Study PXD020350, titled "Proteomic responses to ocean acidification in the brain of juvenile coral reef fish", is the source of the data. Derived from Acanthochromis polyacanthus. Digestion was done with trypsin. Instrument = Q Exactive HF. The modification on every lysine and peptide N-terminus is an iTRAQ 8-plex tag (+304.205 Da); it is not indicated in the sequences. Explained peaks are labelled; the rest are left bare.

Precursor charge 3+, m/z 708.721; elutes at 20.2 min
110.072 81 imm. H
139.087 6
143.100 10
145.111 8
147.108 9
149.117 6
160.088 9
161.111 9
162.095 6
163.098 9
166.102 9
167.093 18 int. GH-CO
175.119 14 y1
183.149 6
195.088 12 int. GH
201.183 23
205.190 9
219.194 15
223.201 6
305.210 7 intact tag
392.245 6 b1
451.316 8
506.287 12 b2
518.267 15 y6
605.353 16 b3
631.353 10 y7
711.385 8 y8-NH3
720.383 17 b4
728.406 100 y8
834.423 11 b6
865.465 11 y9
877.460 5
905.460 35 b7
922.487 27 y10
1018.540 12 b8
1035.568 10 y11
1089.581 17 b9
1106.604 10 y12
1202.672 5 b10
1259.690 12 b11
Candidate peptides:
1) SNVN[+0.9840]GGAIAIGHPLGASGAR (0.99)
Formula: C83[13C]7H150N29[15N]O29 | Monoisotopic mass: 2123.1390 Da | Explained intensity: 75% | Precursor neutral mass: 2123.141 Da | Order taken from the database: G15-A19